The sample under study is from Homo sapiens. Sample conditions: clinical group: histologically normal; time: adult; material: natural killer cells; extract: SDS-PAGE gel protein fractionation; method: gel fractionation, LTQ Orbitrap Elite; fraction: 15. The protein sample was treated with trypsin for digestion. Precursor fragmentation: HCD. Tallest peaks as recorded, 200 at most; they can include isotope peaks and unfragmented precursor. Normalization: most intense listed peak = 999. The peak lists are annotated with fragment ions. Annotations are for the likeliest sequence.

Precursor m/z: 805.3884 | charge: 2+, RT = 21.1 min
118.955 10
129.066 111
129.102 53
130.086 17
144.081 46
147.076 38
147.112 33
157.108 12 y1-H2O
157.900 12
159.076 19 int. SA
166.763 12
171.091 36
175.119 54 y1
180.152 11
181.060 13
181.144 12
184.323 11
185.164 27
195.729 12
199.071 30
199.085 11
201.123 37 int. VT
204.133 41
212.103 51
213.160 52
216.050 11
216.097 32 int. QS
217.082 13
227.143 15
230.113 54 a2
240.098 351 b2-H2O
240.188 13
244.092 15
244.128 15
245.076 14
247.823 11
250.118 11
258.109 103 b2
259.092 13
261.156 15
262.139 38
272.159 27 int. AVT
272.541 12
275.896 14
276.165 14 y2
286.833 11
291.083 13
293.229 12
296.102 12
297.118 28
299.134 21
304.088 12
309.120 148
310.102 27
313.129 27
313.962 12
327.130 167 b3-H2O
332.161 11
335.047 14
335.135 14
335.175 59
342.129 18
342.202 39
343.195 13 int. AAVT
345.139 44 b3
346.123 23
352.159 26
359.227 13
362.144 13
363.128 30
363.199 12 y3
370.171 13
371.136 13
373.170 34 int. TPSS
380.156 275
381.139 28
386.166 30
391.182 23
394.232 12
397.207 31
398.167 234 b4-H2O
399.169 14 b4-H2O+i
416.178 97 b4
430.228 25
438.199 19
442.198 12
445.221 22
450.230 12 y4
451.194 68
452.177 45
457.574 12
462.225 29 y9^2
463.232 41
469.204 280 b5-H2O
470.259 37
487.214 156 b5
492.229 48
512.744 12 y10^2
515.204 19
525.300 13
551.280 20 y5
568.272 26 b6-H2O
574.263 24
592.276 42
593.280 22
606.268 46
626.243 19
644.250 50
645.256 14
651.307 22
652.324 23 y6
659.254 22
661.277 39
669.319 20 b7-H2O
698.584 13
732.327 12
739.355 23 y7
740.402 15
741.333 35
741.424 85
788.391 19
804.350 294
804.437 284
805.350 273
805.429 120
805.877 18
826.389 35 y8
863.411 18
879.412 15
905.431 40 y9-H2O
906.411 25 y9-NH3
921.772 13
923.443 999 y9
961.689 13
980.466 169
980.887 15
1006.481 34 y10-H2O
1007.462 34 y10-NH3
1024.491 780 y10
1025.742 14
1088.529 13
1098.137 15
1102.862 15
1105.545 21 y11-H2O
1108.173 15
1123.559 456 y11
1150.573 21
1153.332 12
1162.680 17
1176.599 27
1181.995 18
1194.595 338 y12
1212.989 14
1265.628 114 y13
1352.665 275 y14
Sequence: (+42.01)-SQSAAVTPSSTTSSTR
Confidence: very strong
Other candidates: n/a
Modifications: acetylation on the N-terminus
Molecular formula: C63H108N20O29
Mass error: +1.9 ppm
Explained intensity: 55%
Precursor neutral mass: 1608.762 Da
Stretches of unproven order: S1-Q2